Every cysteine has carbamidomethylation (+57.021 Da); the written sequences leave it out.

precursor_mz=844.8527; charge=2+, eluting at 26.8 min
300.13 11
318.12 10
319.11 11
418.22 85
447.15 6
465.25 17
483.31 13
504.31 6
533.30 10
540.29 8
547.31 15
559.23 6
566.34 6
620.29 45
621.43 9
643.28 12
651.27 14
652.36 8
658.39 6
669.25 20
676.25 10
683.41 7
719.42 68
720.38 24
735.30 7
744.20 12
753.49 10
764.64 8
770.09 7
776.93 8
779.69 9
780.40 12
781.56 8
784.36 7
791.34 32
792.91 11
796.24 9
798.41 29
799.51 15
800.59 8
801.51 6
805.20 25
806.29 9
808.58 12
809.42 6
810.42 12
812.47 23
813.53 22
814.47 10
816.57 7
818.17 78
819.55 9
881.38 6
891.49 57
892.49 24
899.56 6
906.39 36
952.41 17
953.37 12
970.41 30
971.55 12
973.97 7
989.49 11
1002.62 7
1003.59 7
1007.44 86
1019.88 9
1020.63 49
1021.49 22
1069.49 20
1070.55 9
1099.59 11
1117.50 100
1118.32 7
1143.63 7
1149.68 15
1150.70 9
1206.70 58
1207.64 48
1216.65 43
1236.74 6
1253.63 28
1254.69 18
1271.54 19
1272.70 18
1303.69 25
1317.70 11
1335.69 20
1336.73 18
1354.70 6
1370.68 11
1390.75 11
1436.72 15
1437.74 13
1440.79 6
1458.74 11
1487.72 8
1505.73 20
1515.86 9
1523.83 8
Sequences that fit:
* (+27.99)-HSTEGEEGDVSDVGSR, probability 0.75
* HS(+27.99)TEGEEGDVSDVGSR, probability 0.05
The fragments leave the site open.
Observed mass: 1687.691 Da
Peak labels, assuming the first:
- y4+, 418.22
- y7+, 719.42
- y12+, 1206.70
- y9+, 891.49
- y10+, 1020.63
- y12+ 13C, 1207.64
- y6+, 620.29
- b9+, 970.41
- b7+, 798.41
- b12-H2O+, 1253.63
- y7+ 13C, 720.38
- y9+ 13C, 892.49
- y10+ 13C, 1021.49
- b6+, 669.25
- y15-H2O+, 1505.73
- y13+, 1335.69
- b10+, 1069.49
- b12+, 1271.54
- b12+ 13C, 1272.70
- y13+ 13C, 1336.73
- b12-H2O+ 13C, 1254.69
- b9-H2O+, 952.41
- b4-H2O+, 465.25
- y14+, 1436.72
- b7+ 13C, 799.51
- y11+, 1149.68
- b6-H2O+, 651.27
- y14+ 13C, 1437.74
- b4+, 483.31
- b7-H2O+, 780.40
- b9+ 13C, 971.55
- b9-H2O+ 13C, 953.37
- b13+, 1370.68
- y13-H2O+, 1317.70
- y3+, 319.11
- y5+, 533.30
- b10+ 13C, 1070.55
- y11+ 13C, 1150.70
- y6+ 13C, 621.43
- y15+, 1523.83
- b5+, 540.29
- y8-H2O+, 816.57
- y10-H2O+, 1002.62
- y11-H2O++, 566.34

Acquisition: The study's record names Mus musculus and Rattus norvegicus. The sample: material: brain membrane fraction; treatment: affinity purification with anti-RTN4R; method: Orbitrap Elite, CID top10. Proteins were cut into peptides with trypsin. The fragment scans are low resolution (about ±0.5 m/z).